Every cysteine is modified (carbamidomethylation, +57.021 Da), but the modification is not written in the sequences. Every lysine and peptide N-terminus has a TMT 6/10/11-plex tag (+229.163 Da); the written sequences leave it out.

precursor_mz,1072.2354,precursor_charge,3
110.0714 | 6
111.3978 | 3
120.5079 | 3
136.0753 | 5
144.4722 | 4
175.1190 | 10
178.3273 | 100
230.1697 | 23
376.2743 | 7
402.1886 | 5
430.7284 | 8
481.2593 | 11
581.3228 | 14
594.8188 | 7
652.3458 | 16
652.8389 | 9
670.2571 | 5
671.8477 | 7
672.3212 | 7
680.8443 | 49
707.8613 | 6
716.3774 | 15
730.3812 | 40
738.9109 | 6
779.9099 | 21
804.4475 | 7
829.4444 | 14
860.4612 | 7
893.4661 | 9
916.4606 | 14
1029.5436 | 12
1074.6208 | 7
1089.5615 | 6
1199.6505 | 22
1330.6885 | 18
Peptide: HVDAHATLNDGVVVQVMGLLSNNNQALR
Posterior probability: 0.99
Alternatives: none
Elemental formula: C134[13C]4H229N42[15N]O43S
Intensity explained: 62%
Bonds covered: 15 of 27
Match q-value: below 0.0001
From protein: Ras GTPase-activating protein-binding protein 1 (G3BP1, Q13283)
Residues: 79-106
Organism: Homo sapiens
Measured neutral mass: 3213.684 Da
Order not shown by the fragments: H1-D3, A4-A6, L8-N9, G18-L19, S21-L27
Matched peaks:
110.0714 | 6 immonium H
111.3978 | 3 n/a
120.5079 | 3 n/a
136.0753 | 5 n/a
144.4722 | 4 n/a
175.1190 | 10 y1
178.3273 | 100 n/a
230.1697 | 23 cleaved tag
376.2743 | 7 n/a
402.1886 | 5 n/a
430.7284 | 8 b6^2+
481.2593 | 11 b7^2+
581.3228 | 14 b3
594.8188 | 7 b9^2+
652.3458 | 16 b10^2+
652.8389 | 9 n/a
670.2571 | 5 n/a
671.8477 | 7 b11-H2O^2+
672.3212 | 7 b11-NH3^2+
680.8443 | 49 b11^2+
707.8613 | 6 n/a
716.3774 | 15 n/a
730.3812 | 40 b12^2+
738.9109 | 6 n/a
779.9099 | 21 b13^2+
804.4475 | 7 n/a
829.4444 | 14 b14^2+
860.4612 | 7 b6
893.4661 | 9 b15^2+
916.4606 | 14 y8
1029.5436 | 12 y9
1074.6208 | 7 n/a
1089.5615 | 6 n/a
1199.6505 | 22 y11
1330.6885 | 18 y12

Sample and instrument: The sample was taken from Homo sapiens. Sample details: material: cultured cells. Proteins were cut into peptides with trypsin. Spectra from Orbitrap Fusion Lumos, fragmentation method HCD.